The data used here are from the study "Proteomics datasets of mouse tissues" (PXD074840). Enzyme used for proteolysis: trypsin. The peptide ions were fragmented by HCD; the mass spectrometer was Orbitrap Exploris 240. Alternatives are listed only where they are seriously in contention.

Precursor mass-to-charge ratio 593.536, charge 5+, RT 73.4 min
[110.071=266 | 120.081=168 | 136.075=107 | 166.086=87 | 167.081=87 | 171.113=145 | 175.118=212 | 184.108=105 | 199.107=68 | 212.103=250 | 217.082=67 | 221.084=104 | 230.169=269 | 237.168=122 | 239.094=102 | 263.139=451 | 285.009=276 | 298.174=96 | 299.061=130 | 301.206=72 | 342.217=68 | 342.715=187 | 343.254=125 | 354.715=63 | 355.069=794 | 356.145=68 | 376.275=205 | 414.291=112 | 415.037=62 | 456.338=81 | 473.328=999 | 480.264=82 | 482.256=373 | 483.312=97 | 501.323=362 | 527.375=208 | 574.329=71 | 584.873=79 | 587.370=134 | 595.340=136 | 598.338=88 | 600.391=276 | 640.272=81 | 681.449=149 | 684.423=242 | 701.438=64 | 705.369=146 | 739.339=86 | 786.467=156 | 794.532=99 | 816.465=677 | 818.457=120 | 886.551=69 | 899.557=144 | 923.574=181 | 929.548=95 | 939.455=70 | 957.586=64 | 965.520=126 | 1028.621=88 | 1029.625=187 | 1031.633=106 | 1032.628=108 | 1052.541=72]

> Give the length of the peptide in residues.
23 residues.

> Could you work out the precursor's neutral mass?
2962.644 Da, where the mass equals 5 times (m/z − 1.00728).

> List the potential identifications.
(tmt)-IASVTDIPEEFHVSLLTPTPNPK(tmt)
Assignment confidence: 0.99

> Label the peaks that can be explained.
y1 +K(tmt) at 376.275, y2 +P at 473.328, y2++ at 237.168, y3 +N at 587.370, y4 +P at 684.423, y4++ at 342.715, b1 +(tmt)-I at 343.254, b2 +A at 414.291, b3 +S at 501.323, b4 +V at 600.391, b5 +T at 701.438, b6 +D at 816.465, b7 +I at 929.548, b3-H2O at 483.312, internal PEE at 356.145, internal PEEFH at 640.272, internal PEEFHV at 739.339, imm. H at 110.071, imm. F at 120.081, cleaved tag at 230.169
Probable second peptide in the scan: (tmt)-DHILLFNDAHFLMASLGAR/4 at m/z 593.32, with y1 at 175.118, b2 at 482.256, y6 at 574.329, b3 at 595.340, y7 at 705.369, y8 at 818.457, y9 at 965.520